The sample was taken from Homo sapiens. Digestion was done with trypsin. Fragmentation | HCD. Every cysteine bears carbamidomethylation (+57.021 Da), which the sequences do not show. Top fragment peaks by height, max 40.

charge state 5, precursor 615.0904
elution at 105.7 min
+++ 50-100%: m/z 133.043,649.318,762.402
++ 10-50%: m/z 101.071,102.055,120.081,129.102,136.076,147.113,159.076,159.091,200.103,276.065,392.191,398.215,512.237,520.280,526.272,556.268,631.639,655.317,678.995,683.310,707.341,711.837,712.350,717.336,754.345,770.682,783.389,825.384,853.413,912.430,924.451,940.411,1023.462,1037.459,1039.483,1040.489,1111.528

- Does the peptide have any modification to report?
  Modifications to report: none.

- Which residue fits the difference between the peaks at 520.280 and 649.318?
  The observed gap, 129.038, agrees with the residue mass of glutamate (E), 129.043.

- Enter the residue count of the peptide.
  The peptide is 26 residues long.

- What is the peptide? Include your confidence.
  KEYVELCDAAGRPDQEVAQEAWQNHK, 99%

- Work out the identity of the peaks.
  b5 at 649.318 | imm. C(cam) at 133.043 | b6 at 762.402 | y6 at 783.389 | y5 at 712.350 | y7 at 912.430 | y19+++ at 717.336 | y9 at 1111.528 | b4 at 520.280 | y17+++ at 655.317 | int. CD at 276.065 | y1-H2O at 129.102 | y9++ at 556.268 | y8 at 1040.489 | y18+++ at 678.995 | imm. E at 102.055 | y16+++ at 631.639 | y8-NH3 at 1023.462 | y1 at 147.113 | y4 at 526.272 | b8 at 1037.459 | y8-NH3++ at 512.237 | imm. Y at 136.076 | imm. W at 159.091 | imm. Q at 101.071 | y20+++ at 770.682 | y3 at 398.215 | int. AQ at 200.103

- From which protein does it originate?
  Ubiquitin carboxyl-terminal hydrolase 11 (USP11, P51784), residues 422 to 447.

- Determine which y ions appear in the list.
  y1, y3, y4, y5, y6, y7, y8, y9, y16, y17, y18, y19 and y20.

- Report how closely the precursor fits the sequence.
  By calculation the m/z is 615.0913, which means an error of -1.5 ppm.